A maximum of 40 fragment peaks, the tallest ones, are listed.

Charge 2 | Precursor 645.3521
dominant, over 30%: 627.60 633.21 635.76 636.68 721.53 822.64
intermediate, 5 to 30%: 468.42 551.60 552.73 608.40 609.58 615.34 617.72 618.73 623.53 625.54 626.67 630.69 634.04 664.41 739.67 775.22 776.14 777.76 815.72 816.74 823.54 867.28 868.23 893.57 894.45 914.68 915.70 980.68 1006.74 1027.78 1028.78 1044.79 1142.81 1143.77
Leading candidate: IGLLATGMTADAR
P(correct): 90%
Mods: none; Molecular formula: C54H96N16O18S; Monoisotopic mass: 1288.6809 Da; Error: +6.8 ppm; From protein: Proteasome subunit alpha type (SELMODRAFT_272088, D8T290); Location: 76-88
Peak labels:
precursor-H2O++	636.68
y8	822.64
y7	721.53
y9	893.57
b7	626.67
y9 isotope	894.45
y8 isotope	823.54
b6-H2O or y11-H2O++	551.60
y10	1006.74
b8-H2O	739.67
b5	468.42
y6	664.41
b11	1044.79

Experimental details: Biological source: Selaginella moellendorffii. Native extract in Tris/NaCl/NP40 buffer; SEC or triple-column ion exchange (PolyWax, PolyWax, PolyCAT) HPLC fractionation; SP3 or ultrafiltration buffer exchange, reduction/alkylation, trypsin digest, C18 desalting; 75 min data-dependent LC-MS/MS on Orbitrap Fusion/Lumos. The proteins underwent trypsin digestion. Analysis was carried out on Orbitrap Fusion Lumos. MS2 resolution: low (0.5 m/z tolerance).